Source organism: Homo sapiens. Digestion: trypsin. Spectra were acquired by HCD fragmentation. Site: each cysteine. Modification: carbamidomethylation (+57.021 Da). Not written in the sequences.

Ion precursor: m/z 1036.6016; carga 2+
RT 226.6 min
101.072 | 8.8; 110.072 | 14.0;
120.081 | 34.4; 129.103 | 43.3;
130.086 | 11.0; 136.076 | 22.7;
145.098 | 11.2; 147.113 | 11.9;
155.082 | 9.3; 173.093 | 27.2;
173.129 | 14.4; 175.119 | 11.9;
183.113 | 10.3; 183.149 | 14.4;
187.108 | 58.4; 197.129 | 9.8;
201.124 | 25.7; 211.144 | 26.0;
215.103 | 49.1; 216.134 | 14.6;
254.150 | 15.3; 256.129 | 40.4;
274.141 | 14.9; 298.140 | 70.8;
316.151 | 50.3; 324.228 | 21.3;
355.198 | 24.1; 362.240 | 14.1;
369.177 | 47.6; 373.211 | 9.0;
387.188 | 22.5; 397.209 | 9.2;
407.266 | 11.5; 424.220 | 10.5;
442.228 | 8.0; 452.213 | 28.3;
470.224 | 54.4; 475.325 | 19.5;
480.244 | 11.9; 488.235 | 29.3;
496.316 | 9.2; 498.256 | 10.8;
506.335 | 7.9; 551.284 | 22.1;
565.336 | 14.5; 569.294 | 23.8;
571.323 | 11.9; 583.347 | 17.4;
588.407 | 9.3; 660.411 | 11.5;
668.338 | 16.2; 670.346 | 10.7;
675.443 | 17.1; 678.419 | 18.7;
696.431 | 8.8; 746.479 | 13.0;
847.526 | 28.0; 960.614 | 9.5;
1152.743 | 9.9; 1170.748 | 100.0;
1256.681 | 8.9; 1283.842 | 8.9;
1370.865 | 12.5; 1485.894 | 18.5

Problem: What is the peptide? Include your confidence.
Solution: DVTATVDSLPLITASILSKK
Match probability: 0.99
Other possibilities: none found

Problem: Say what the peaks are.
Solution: y1-H2O 129.103, y1-NH3 130.086, int TA-CO 145.098, y1 147.113, int TA-H2O 155.082, int TA 173.093, int VT-CO 173.129, int VT-H2O 183.113, int LP-CO 183.149, a2 187.108, int VT 201.124, int LP 211.144, b2 215.103, int SK 216.134, int TAT-H2O 256.129, int TAT 274.141, b3-H2O 298.140, b3 316.151, int LPL 324.228, y3 362.240, b4-H2O 369.177, int VTAT 373.211, b4 387.188, b5-H2O 470.224, y4 475.325, b5 488.235, int PLITA 496.316, b6-H2O 569.294, int PLITAS 583.347, y5 588.407, y6 675.443, y7 746.479, y8 847.526, y9 960.614, y11-H2O 1152.743, y11 1170.748, y12 1283.842, y13 1370.865, y14 1485.894

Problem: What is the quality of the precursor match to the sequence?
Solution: The theoretical value, m/z 1036.5961, yields a relative error of +5.3 ppm.